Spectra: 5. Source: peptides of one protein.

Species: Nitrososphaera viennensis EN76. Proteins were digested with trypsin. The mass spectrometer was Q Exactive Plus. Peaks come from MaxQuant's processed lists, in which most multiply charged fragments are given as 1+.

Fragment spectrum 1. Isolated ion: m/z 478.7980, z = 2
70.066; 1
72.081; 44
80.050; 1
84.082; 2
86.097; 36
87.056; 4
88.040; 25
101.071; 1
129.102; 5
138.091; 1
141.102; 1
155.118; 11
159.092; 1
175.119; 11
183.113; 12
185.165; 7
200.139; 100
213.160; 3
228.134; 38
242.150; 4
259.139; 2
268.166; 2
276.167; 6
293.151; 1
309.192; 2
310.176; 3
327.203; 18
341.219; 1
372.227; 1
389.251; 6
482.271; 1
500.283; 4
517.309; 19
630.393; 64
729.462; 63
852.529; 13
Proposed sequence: NLVLQLTR
P(correct): 99%
Other possibilities: n/a
Explained peaks:
70.066; 1 [unknown]
72.081; 44 [imm. V]
80.050; 1 [unknown]
84.082; 2 [unknown]
86.097; 36 [imm. L/I]
87.056; 4 [a1]
88.040; 25 [unknown]
101.071; 1 [imm. Q]
129.102; 5 [unknown]
138.091; 1 [unknown]
141.102; 1 [unknown]
155.118; 11 [unknown]
159.092; 1 [unknown]
175.119; 11 [y1]
183.113; 12 [unknown]
185.165; 7 [int LV-CO]
200.139; 100 [a2]
213.160; 3 [int LV]
228.134; 38 [b2]
242.150; 4 [int LQ]
259.139; 2 [y2-NH3]
268.166; 2 [unknown]
276.167; 6 [y2]
293.151; 1 [unknown]
309.192; 2 [b3-H2O]
310.176; 3 [b3-NH3]
327.203; 18 [b3]
341.219; 1 [int VLQ]
372.227; 1 [y3-NH3]
389.251; 6 [y3]
482.271; 1 [unknown]
500.283; 4 [y4-NH3]
517.309; 19 [y4]
630.393; 64 [y5]
729.462; 63 [y6]
852.529; 13 [unknown]

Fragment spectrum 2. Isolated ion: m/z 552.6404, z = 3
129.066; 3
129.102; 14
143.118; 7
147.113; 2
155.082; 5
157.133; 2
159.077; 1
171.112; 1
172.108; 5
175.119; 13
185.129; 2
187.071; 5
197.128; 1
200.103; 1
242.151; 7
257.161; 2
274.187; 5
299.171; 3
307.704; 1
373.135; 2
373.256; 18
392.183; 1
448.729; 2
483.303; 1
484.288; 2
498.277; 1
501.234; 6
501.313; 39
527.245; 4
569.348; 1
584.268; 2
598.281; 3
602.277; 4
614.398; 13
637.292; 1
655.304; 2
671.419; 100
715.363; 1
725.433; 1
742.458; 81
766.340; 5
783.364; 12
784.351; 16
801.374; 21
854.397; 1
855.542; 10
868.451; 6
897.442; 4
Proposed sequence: QATKDAGEIAGLQVVR
P(correct): 99%
Other possibilities: n/a
Explained peaks:
129.066; 3 [int AG]
129.102; 14 [unknown]
143.118; 7 [int GL-CO]
147.113; 2 [unknown]
155.082; 5 [unknown]
157.133; 2 [int IA-CO]
159.077; 1 [int DA-CO]
171.112; 1 [int GL]
172.108; 5 [a2]
175.119; 13 [y1]
185.129; 2 [int IA]
187.071; 5 [int DA]
197.128; 1 [unknown]
200.103; 1 [b2]
242.151; 7 [int LQ]
257.161; 2 [y2-NH3]
274.187; 5 [y2]
299.171; 3 [int GLQ]
307.704; 1 [y5++]
373.135; 2 [int DAGE]
373.256; 18 [y3]
392.183; 1 [b8-H2O++]
448.729; 2 [b9-H2O++]
483.303; 1 [y4-H2O]
484.288; 2 [y4-NH3]
498.277; 1 [unknown]
501.234; 6 [unknown]
501.313; 39 [y4]
527.245; 4 [b5-NH3]
569.348; 1 [unknown]
584.268; 2 [unknown]
598.281; 3 [b6-NH3]
602.277; 4 [unknown]
614.398; 13 [y5]
637.292; 1 [unknown]
655.304; 2 [b7-NH3]
671.419; 100 [y6]
715.363; 1 [unknown]
725.433; 1 [y7-NH3]
742.458; 81 [y7]
766.340; 5 [unknown]
783.364; 12 [b8-H2O]
784.351; 16 [b8-NH3]
801.374; 21 [b8]
854.397; 1 [unknown]
855.542; 10 [y8]
868.451; 6 [unknown]
897.442; 4 [unknown]

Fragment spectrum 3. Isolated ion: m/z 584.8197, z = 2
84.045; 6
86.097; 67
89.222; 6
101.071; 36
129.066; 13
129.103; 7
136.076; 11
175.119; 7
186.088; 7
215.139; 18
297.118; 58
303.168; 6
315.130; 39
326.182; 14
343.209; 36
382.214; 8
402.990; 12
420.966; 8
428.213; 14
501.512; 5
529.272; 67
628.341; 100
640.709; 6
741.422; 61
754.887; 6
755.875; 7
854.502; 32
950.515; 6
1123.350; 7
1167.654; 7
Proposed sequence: EGQLIVGEPAR
P(correct): 99%
Other possibilities: n/a
Explained peaks:
84.045; 6 [imm. E-H2O]
86.097; 67 [imm. L/I]
89.222; 6 [unknown]
101.071; 36 [imm. Q]
129.066; 13 [unknown]
129.103; 7 [unknown]
136.076; 11 [unknown]
175.119; 7 [y1]
186.088; 7 [int GQ]
215.139; 18 [unknown]
297.118; 58 [b3-H2O]
303.168; 6 [unknown]
315.130; 39 [b3]
326.182; 14 [y3-NH3]
343.209; 36 [y3]
382.214; 8 [unknown]
402.990; 12 [unknown]
420.966; 8 [unknown]
428.213; 14 [b4]
501.512; 5 [unknown]
529.272; 67 [y5]
628.341; 100 [y6]
640.709; 6 [unknown]
741.422; 61 [y7]
754.887; 6 [unknown]
755.875; 7 [unknown]
854.502; 32 [y8]
950.515; 6 [unknown]
1123.350; 7 [unknown]
1167.654; 7 [unknown]

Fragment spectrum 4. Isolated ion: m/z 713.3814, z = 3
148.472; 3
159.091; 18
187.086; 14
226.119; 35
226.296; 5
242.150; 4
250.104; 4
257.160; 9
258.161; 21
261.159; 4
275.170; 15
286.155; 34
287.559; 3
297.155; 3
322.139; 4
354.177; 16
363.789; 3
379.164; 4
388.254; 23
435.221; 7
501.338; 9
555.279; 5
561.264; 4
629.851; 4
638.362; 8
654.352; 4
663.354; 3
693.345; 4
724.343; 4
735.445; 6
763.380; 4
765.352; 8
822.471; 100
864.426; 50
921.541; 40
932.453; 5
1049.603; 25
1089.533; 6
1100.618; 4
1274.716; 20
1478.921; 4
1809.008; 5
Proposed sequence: VWGKEYTPQQVSSFILQK
P(correct): 99%
Other possibilities: n/a
Explained peaks:
148.472; 3 [unknown]
159.091; 18 [imm. W]
187.086; 14 [unknown]
226.119; 35 [int PQ]
226.296; 5 [unknown]
242.150; 4 [int LQ]
250.104; 4 [unknown]
257.160; 9 [y2-H2O]
258.161; 21 [a2]
261.159; 4 [int FI]
275.170; 15 [y2]
286.155; 34 [b2]
287.559; 3 [unknown]
297.155; 3 [unknown]
322.139; 4 [int SSF]
354.177; 16 [int PQQ]
363.789; 3 [unknown]
379.164; 4 [unknown]
388.254; 23 [y3]
435.221; 7 [int SSFI]
501.338; 9 [y4]
555.279; 5 [unknown]
561.264; 4 [unknown]
629.851; 4 [unknown]
638.362; 8 [unknown]
654.352; 4 [unknown]
663.354; 3 [unknown]
693.345; 4 [b12-H2O++]
724.343; 4 [unknown]
735.445; 6 [y6]
763.380; 4 [b6]
765.352; 8 [unknown]
822.471; 100 [y7]
864.426; 50 [b7]
921.541; 40 [y8]
932.453; 5 [unknown]
1049.603; 25 [y9]
1089.533; 6 [b9]
1100.618; 4 [unknown]
1274.716; 20 [y11]
1478.921; 4 [unknown]
1809.008; 5 [unknown]

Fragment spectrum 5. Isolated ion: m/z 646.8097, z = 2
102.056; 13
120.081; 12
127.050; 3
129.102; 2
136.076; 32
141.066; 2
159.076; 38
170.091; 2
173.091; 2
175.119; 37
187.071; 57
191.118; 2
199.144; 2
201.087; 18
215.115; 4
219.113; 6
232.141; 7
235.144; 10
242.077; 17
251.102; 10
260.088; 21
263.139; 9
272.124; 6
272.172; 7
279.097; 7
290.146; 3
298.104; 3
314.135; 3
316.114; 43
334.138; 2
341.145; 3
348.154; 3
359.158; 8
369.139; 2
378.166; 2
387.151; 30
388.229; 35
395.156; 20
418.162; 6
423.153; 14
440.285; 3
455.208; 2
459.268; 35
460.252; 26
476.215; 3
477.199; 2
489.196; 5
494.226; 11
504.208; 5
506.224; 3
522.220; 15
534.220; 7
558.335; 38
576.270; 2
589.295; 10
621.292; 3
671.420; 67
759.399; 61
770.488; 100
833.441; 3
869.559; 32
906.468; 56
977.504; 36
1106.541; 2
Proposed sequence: DAEAFLGEAVDR
P(correct): 99%
Other possibilities: n/a
Explained peaks:
102.056; 13 [imm. E]
120.081; 12 [imm. F]
127.050; 3 [unknown]
129.102; 2 [unknown]
136.076; 32 [unknown]
141.066; 2 [unknown]
159.076; 38 [a2]
170.091; 2 [unknown]
173.091; 2 [int AE-CO]
175.119; 37 [y1]
187.071; 57 [b2]
191.118; 2 [int AF-CO]
199.144; 2 [unknown]
201.087; 18 [int AE]
215.115; 4 [unknown]
219.113; 6 [int AF]
232.141; 7 [unknown]
235.144; 10 [unknown]
242.077; 17 [unknown]
251.102; 10 [unknown]
260.088; 21 [unknown]
263.139; 9 [unknown]
272.124; 6 [int AEA]
272.172; 7 [unknown]
279.097; 7 [unknown]
290.146; 3 [y2]
298.104; 3 [b3-H2O]
314.135; 3 [unknown]
316.114; 43 [b3]
334.138; 2 [unknown]
341.145; 3 [unknown]
348.154; 3 [int EAF]
359.158; 8 [a4]
369.139; 2 [b4-H2O]
378.166; 2 [unknown]
387.151; 30 [b4]
388.229; 35 [unknown]
395.156; 20 [unknown]
418.162; 6 [unknown]
423.153; 14 [unknown]
440.285; 3 [unknown]
455.208; 2 [unknown]
459.268; 35 [unknown]
460.252; 26 [y4]
476.215; 3 [unknown]
477.199; 2 [unknown]
489.196; 5 [unknown]
494.226; 11 [unknown]
504.208; 5 [unknown]
506.224; 3 [a5]
522.220; 15 [unknown]
534.220; 7 [b5]
558.335; 38 [unknown]
576.270; 2 [unknown]
589.295; 10 [y5]
621.292; 3 [unknown]
671.420; 67 [unknown]
759.399; 61 [y7]
770.488; 100 [unknown]
833.441; 3 [unknown]
869.559; 32 [unknown]
906.468; 56 [y8]
977.504; 36 [y9]
1106.541; 2 [y10]

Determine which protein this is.
Chaperone protein DnaK (dnaK, A0A060HMF2).

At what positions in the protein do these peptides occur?
EGQLIVGEPAR (49-59), VWGKEYTPQQVSSFILQK (85-102), DAEAFLGEAVDR (106-117), QATKDAGEIAGLQVVR (132-147), NLVLQLTR (272-279).

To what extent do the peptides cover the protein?
65 of 612 residues covered (11%).